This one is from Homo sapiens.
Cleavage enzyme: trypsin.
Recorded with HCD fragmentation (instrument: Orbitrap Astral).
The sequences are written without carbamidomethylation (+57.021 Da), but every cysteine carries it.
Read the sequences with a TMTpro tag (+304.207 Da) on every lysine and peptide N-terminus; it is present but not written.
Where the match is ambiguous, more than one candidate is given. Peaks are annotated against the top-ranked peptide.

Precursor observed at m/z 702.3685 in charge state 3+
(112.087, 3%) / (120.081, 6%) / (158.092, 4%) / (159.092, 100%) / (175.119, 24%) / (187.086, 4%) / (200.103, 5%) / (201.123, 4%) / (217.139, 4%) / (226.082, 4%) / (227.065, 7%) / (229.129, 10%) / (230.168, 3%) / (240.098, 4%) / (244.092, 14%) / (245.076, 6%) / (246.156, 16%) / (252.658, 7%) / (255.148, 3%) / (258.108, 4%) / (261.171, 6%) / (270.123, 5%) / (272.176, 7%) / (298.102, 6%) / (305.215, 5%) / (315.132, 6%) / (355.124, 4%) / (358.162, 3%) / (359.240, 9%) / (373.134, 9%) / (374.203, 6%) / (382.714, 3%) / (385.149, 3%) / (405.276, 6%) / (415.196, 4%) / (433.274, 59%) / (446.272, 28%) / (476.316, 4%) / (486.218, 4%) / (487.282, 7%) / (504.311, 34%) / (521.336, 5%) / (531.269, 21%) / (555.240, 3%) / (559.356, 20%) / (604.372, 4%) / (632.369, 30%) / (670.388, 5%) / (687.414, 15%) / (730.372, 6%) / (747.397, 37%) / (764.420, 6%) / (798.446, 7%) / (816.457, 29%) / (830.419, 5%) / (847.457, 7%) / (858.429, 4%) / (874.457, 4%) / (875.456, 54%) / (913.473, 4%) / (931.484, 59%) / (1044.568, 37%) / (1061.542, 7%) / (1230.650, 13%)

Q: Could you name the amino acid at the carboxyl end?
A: Arginine, i.e. R.

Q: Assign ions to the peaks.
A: 175.119 (y1+ +R); 246.156 (y2+ +A); 359.240 (y3+ +I); 446.272 (y4+ +S); 559.356 (y5+ +L); 687.414 (y6+ +Q); 816.457 (y7+ +E); 931.484 (y8+ +D); 1044.568 (y9+ +L); 1230.650 (y10+ +W); 433.274 (b1+ +Q); 504.311 (b2+ +A); 632.369 (b3+ +Q); 747.397 (b4+ +D); 875.456 (b5+ +Q); 1061.542 (b6+ +W); 158.092 (y1-NH3+); 229.129 (y2-NH3+); 670.388 (y6-NH3+); 798.446 (y7-H2O+); 913.473 (y8-H2O+); 487.282 (b2-NH3+); 730.372 (b4-NH3+); 858.429 (b5-NH3+); 405.276 (a1+); 476.316 (a2+); 604.372 (a3+); 847.457 (a5+); 200.103 (internal AQ); 201.123 (internal LS); 227.065 (internal DE-H2O); 240.098 (internal EQ-H2O); 244.092 (internal QD); 245.076 (internal DE); 258.108 (internal EQ); 315.132 (internal AQD); 355.124 (internal DEQ-H2O); 358.162 (internal LDE); 373.134 (internal DEQ); 415.196 (internal WLD); 486.218 (internal LDEQ); 112.087 (imm. R-NH3); 159.092 (imm. W); 305.215 (tag ion)

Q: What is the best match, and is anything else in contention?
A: QAQDQWLDEQLSIAR (prob. 0.99)

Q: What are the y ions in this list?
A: y1, y2, y3, y4, y5, y6, y7, y8, y9 and y10.

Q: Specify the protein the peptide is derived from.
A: Serine/threonine-protein phosphatase CPPED1 (CPPED1, Q9BRF8), residues 179 to 193.